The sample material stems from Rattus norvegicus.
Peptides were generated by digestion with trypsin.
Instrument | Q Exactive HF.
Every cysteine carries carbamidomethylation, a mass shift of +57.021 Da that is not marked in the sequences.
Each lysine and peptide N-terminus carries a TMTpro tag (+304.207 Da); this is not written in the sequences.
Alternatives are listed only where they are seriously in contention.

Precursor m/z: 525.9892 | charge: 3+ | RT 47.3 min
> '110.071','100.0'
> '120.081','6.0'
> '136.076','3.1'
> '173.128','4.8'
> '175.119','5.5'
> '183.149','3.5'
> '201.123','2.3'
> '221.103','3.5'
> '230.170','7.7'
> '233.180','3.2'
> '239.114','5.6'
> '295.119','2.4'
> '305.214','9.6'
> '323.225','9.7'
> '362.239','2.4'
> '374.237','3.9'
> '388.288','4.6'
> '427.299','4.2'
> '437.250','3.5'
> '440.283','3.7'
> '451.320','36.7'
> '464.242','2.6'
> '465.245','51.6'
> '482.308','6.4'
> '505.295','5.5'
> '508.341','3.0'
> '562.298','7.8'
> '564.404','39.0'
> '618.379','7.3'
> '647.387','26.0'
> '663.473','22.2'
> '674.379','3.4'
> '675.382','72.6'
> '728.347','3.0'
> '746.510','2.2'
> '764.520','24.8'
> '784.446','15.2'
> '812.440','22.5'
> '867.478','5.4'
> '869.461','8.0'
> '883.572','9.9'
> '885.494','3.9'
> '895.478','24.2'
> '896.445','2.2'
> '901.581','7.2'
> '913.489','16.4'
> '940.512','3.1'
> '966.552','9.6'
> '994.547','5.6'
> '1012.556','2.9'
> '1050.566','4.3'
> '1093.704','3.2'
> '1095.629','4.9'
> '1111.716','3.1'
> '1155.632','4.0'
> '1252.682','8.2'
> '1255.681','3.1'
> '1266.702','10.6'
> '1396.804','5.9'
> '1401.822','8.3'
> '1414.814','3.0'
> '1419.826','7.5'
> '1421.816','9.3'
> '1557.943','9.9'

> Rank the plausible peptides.
CPLHTVLK, probability 0.99

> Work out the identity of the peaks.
[(110.07, "imm. H"), (173.13, "internal TV-CO"), (201.12, "internal TV"), (221.10, "internal HT-H2O"), (239.11, "internal HT"), (305.21, "whole tag"), (437.25, "a1+"), (451.32, "y1+"), (465.25, "b1+"), (562.30, "b2+"), (564.40, "y2+"), (647.39, "a3+"), (663.47, "y3+"), (675.38, "b3+"), (746.51, "y4-H2O+"), (764.52, "y4+"), (784.45, "a4+"), (812.44, "b4+"), (883.57, "y5-H2O+"), (885.49, "a5+"), (895.48, "b5-H2O+"), (901.58, "y5+"), (913.49, "b5+"), (994.55, "b6-H2O+"), (1012.56, "b6+"), (1093.70, "y7-H2O+"), (1111.72, "y7+")]

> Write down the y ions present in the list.
y1, y2, y3, y4, y5 and y7.

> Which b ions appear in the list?
b1, b2, b3, b4, b5 and b6.